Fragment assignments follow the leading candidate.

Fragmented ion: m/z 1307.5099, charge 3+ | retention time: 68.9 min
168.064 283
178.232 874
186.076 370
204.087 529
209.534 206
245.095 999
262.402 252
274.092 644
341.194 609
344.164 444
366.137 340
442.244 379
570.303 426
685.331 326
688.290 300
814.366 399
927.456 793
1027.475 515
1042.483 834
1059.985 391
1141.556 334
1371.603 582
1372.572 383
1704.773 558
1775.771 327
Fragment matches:
341.194: y3
442.244: y4
570.303: y5
685.331: y6
814.366: y7
927.456: y8
1042.483: y9
1141.556: y10
1371.603: y12
344.164: int. PM(ox)V
Call: GPQQDS(ph)DS(ph)DDGEALGGNPM(ox)VAGFQDDVDIEDQTHGK
Confidence: 90%
Formula: C152H232N44O72P2S
Precursor error: +1.0 ppm
Bond coverage: 9 of 35
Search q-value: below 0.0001
From protein: Rab-like protein 6 (Rabl6, Q5U3K5)
Protein positions: 431-466
Protein's organism: Mus musculus
Neutral mass: 3919.508 Da
Order taken from the database: G1-Q24, H34-K36

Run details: The biological material was derived from Mus musculus. Sample conditions: strain: C57; material: sensorimotor cortex homogenate; treatment: alpha-synuclein preformed fibrils; time: 3 months post-injection; extract: phosphopeptide enrichment (PolyMAC). Proteins were proteolysed with trypsin. Recorded with HCD fragmentation (instrument: Orbitrap Fusion Lumos).